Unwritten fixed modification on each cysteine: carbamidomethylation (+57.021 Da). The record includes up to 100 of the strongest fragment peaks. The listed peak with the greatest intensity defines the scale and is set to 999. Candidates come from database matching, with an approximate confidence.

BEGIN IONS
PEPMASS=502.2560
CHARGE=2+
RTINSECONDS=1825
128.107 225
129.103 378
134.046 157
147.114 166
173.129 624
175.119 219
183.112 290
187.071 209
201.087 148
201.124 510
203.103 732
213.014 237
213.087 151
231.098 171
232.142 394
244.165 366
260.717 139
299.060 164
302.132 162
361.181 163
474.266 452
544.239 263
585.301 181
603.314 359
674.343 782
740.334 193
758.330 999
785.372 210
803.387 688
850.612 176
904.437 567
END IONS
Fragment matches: 175.119: y1, 232.142: y2, 361.181: y3, 474.266: y4, 603.314: y5, 674.343: y6, 803.387: y7, 904.437: y8, 201.124: b2, 585.301: y5-18, 785.372: y7-18, 183.112: b2-18, 173.129: a2, 187.071: int(EG), 201.087: int(EA), 203.103: int(TE-28), 213.087: int(TE-18), 231.098: int(TE), 302.132: int(TEA)
Call: VTEAELEGR 99%
Mods: none; Molecular formula: C41H70N12O17; Calculated monoisotopic mass: 1002.4982 Da; Precursor mass error: -0.7 ppm; Matched intensity: 67%; Backbone bonds with an ion: 8 of 8; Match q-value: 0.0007; Protein: Large ribosomal subunit protein uL3 (rplC, S7WH38); Residues: 85-93; Neutral mass: 1002.497 Da; Stretches of unproven order: none

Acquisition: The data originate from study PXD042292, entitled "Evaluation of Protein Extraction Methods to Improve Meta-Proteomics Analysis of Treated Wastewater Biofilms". Proteins were proteolysed with trypsin. Mass spectrometer used: Q Exactive HF.